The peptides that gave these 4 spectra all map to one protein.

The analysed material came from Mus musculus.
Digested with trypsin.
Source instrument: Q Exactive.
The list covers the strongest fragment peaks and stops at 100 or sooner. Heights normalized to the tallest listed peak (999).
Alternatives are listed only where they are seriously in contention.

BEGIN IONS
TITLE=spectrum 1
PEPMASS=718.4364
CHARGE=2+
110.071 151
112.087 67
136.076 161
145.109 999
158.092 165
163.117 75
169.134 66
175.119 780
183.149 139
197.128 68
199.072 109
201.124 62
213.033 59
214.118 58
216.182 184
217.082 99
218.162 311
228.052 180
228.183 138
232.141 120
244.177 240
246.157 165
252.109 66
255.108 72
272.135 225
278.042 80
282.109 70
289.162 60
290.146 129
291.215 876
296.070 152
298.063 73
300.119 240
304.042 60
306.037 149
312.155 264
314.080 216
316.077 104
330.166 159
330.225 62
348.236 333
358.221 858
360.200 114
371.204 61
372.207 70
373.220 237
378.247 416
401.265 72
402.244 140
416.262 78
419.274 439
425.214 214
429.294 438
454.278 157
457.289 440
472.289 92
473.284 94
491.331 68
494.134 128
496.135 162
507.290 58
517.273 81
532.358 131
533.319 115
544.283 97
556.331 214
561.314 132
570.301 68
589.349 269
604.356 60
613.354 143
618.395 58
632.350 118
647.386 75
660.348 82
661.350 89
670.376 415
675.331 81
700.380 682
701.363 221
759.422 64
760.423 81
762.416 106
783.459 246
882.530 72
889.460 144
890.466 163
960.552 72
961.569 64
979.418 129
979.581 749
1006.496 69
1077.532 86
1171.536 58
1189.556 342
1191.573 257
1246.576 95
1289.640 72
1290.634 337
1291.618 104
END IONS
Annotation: 291.215 (y1), 348.236 (y2), 419.274 (y3), 556.331 (y4), 613.354 (y5), 670.376 (y6), 783.459 (y7), 882.530 (y8), 979.581 (y9), 244.177 (b1), 358.221 (b2), 457.289 (b3), 401.265 (y3-H2O), 402.244 (y3-NH3), 216.182 (a1), 330.225 (a2), 429.294 (a3), 252.109 (int(GGH)), 561.314 (int(PVIGGH)), 110.071 (H immonium), 145.109 (tag ion)
Rank 1: (itraq4)-VNVPVIGGHAGK(itraq4)
How sure: 99%

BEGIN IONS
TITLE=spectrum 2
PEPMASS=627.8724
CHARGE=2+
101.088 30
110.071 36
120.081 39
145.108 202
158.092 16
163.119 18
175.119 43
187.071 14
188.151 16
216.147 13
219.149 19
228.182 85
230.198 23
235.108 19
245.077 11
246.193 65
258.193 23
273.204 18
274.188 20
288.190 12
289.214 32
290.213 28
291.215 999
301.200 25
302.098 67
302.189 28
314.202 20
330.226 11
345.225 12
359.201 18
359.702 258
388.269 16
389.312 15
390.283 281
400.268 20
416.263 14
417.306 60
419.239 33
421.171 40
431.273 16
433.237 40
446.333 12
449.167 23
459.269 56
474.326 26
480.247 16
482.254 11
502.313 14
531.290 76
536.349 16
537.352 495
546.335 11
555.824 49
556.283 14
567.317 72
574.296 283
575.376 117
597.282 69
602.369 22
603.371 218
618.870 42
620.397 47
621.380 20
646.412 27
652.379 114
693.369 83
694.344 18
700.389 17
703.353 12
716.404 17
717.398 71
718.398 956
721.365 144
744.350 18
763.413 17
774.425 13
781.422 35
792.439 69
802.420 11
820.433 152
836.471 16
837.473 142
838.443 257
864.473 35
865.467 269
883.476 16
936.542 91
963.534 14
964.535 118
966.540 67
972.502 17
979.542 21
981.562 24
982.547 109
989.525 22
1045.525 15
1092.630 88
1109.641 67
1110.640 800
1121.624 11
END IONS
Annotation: 291.215 (y1), 390.283 (y2), 537.352 (y3), 652.379 (y4), 781.422 (y5), 838.443 (y6), 417.306 (b1), 474.326 (b2), 603.371 (b3), 718.398 (b4), 359.702 (b4++), 865.467 (b5), 433.237 (b5++), 964.535 (b6), 273.204 (y1-H2O), 274.188 (y1-NH3), 763.413 (y5-H2O), 820.433 (y6-H2O), 700.389 (b4-H2O), 389.312 (a1), 446.333 (a2), 575.376 (a3), 837.473 (a5), 936.542 (a6), 618.870 (parent-H2O++), 187.071 (int(GE)), 245.077 (int(ED)), 302.098 (int(GED)), 449.167 (int(GEDF)), 120.081 (F immonium), 145.108 (tag ion)
Rank 1: (itraq4)-K(itraq4)GEDFVK(itraq4)
How sure: 99%

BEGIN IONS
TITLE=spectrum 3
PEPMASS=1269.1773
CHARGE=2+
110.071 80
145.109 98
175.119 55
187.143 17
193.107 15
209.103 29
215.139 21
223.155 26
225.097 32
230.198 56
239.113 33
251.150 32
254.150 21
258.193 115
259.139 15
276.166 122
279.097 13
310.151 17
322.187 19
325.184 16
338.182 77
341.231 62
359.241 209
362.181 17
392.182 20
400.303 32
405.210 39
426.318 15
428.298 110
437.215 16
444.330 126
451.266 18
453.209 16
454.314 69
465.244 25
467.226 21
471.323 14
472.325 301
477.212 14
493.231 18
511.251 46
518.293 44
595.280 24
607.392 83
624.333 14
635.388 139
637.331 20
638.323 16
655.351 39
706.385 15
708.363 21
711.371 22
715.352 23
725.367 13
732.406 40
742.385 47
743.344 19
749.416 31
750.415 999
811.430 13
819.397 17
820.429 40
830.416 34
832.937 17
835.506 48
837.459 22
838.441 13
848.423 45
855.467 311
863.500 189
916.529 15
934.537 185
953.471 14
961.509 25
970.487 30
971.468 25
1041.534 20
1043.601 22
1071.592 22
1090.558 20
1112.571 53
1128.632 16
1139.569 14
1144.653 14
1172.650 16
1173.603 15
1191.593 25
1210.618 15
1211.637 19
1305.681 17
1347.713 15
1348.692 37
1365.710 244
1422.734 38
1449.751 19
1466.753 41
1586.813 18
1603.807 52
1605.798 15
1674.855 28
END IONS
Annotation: 175.119 (y1), 276.166 (y2), 405.210 (y3), 518.293 (y4), 655.351 (y5), 742.385 (y6), 855.467 (y7), 970.487 (y8), 1041.534 (y9), 1112.571 (y10), 1211.637 (y11), 1365.710 (y13), 1466.753 (y14), 1603.807 (y15), 1674.855 (y16), 258.193 (b1), 359.241 (b2), 472.325 (b3), 635.388 (b4), 750.415 (b5), 863.500 (b6), 934.537 (b7), 1071.592 (b8), 1172.650 (b9), 259.139 (y2-NH3), 638.323 (y5-NH3), 837.459 (y7-H2O), 838.441 (y7-NH3), 953.471 (y8-NH3), 1347.713 (y13-H2O), 1348.692 (y13-NH3), 341.231 (b2-H2O), 454.314 (b3-H2O), 732.406 (b5-H2O), 916.529 (b7-H2O), 832.937 (b15-H2O++), 230.198 (a1), 444.330 (a3), 607.392 (a4), 835.506 (a6), 1043.601 (a8), 1144.653 (a9), 187.143 (int(TL-CO)), 209.103 (int(AH)), 215.139 (int(TL)), 223.155 (int(HI-CO)), 225.097 (int(SH)), 239.113 (int(HT)), 251.150 (int(HI)), 254.150 (int(PGV)), 279.097 (int(YD)), 310.151 (int(AHT)), 322.187 (int(IAH)), 325.184 (int(PGVA)), 338.182 (int(LSH)), 392.182 (int(LYD)), 437.215 (int(DIAH)), 451.266 (int(LSHI)), 453.209 (int(DLSH)), 467.226 (int(SHIE)), 493.231 (int(TLYD)), 511.251 (int(PGVAAD)), 110.071 (H immonium), 145.109 (tag ion)
Rank 1: (itraq4)-LTLYDIAHTPGVAADLSHIETR
How sure: 99%

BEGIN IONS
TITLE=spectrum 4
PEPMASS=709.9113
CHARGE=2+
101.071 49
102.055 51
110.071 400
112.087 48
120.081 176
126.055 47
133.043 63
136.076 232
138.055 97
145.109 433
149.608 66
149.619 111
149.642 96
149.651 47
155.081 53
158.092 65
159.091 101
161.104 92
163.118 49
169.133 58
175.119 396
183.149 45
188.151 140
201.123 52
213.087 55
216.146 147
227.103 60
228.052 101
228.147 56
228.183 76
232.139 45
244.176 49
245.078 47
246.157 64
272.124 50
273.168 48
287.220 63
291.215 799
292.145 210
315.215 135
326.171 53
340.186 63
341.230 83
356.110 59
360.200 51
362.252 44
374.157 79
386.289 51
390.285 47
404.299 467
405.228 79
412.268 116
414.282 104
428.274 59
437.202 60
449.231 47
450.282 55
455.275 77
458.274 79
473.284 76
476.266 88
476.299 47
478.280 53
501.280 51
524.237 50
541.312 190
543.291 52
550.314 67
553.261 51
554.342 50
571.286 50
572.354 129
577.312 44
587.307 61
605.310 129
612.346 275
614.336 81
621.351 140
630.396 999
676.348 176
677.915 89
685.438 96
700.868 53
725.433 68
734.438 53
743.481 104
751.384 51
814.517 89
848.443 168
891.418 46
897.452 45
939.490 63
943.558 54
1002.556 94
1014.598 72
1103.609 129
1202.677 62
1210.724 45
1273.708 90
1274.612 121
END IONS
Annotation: 291.215 (y1), 404.299 (y2), 630.396 (y4), 743.481 (y5), 814.517 (y6), 943.558 (y7), 1014.598 (y8), 292.145 (b1), 405.228 (b2), 476.266 (b3), 605.310 (b4), 676.348 (b5), 386.289 (y2-H2O), 341.230 (b2-CH4SO), 412.268 (b3-CH4SO), 541.312 (b4-CH4SO), 612.346 (b5-CH4SO), 725.433 (b6-CH4SO), 577.312 (a4), 677.915 (parent-CH4SO++), 272.124 (int(AEA)), 340.186 (int(IPE)), 102.055 (E immonium), 145.109 (tag ion)
Rank 1: (itraq4)-M(ox)IAEAIPELK(itraq4)
How sure: 99%

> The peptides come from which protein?
Malate dehydrogenase, mitochondrial (Mdh2, P08249).

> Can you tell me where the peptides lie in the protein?
LTLYDIAHTPGVAADLSHIETR (53-74), VNVPVIGGHAGK (192-203), MIAEAIPELK (315-324), KGEDFVK (329-335).

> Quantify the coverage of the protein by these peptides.
In residues: 51 of 338, or 15%.